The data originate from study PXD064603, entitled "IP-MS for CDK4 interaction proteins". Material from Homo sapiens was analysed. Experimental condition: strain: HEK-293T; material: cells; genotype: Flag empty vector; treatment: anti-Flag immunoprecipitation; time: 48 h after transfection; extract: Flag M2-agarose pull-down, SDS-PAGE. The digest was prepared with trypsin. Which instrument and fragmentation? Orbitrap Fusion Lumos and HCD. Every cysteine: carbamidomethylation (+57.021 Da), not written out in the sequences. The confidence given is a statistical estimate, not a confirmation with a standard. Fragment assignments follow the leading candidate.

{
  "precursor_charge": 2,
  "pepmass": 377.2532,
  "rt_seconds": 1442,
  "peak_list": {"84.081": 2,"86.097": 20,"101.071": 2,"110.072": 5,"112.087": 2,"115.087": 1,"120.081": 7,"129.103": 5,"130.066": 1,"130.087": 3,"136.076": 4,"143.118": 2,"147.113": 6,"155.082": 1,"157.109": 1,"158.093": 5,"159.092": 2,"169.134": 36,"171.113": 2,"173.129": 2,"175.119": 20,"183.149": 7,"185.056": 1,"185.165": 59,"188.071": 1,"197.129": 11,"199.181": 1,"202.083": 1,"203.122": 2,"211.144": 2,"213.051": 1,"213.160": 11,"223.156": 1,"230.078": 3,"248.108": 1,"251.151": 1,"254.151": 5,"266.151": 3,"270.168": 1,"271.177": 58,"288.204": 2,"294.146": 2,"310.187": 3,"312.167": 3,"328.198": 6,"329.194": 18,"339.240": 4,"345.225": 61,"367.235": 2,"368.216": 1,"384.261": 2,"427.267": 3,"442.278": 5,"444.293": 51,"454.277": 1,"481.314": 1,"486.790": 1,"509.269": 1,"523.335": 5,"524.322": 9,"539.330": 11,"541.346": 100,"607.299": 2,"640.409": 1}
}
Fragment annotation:
175.119	y1
288.204	y2
345.225	y3
444.293	y4
541.346	y5
271.177	y5 2+
640.409	y6
213.160	b2
157.109	y1-H2O
158.093	y1-NH3
328.198	y3-NH3
427.267	y4-NH3
524.322	y5-NH3
185.165	a2
143.118	internal-GL-CO
169.134	internal-VP-CO
171.113	internal-GL
197.129	internal-VP
254.151	internal-PVG
367.235	internal-PVGL
86.097	Imm-L/I
112.087	Imm-R-NH3
Candidate sequences:
- LVPVGLR | 99%
Modifications: none
Error: +1.3 ppm
Backbone bonds with an ion: 6 of 6
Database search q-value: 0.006
Taxon: Homo sapiens
Residues whose order the peaks leave open: none